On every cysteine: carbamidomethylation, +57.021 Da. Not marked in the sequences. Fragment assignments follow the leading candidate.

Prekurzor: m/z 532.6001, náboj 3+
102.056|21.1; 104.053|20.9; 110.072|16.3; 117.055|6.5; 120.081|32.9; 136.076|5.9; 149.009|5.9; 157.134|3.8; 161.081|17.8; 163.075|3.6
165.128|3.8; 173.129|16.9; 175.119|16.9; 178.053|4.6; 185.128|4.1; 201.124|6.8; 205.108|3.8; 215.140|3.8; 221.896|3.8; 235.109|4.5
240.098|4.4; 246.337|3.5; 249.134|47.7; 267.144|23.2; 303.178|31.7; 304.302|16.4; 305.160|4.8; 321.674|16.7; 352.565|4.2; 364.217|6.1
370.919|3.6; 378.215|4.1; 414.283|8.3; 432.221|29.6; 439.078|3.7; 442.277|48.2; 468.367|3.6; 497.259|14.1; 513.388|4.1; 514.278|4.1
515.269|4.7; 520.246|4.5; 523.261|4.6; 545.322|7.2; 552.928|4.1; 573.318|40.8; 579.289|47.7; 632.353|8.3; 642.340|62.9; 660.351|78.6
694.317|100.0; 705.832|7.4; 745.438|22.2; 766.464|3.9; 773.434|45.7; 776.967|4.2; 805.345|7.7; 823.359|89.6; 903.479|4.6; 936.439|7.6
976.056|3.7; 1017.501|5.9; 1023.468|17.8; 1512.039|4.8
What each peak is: 694.317 -> y5, 823.359 -> y6, 660.351 -> b6, 642.340 -> b6-H2O, 442.277 -> b4, 579.289 -> y4, 773.434 -> b7, 573.318 -> b5, 120.081 -> imm(F), 303.178 -> y2, 432.221 -> y3, 745.438 -> a7, 102.056 -> imm(E), 104.053 -> imm(M), 1023.468 -> y8, 173.129 -> internal-SL-CO, 175.119 -> y1, 321.674 -> b6-H2O 2+, 414.283 -> a4, 632.353 -> a6, 805.345 -> y6-H2O, 936.439 -> y7, 545.322 -> a5, 201.124 -> internal-SL, 1017.501 -> b9, 378.215 -> b7-H2O 2+, 215.140 -> internal-TI
Peptide: RATIMSLEDFEQR
Match probability: 99%
Also possible: none found
Theoretical neutral mass: 1594.7773 Da; Share of listed intensity explained: 74%; Cleavages seen: 9 of 12

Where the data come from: Source organism: Homo sapiens. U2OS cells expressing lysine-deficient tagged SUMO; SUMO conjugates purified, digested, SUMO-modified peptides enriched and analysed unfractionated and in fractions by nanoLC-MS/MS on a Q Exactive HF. Experimental condition: strain: U2OS; material: cells; method: Q Exactive HF; fraction: F3. The protease here was trypsin. The fragments were produced by HCD.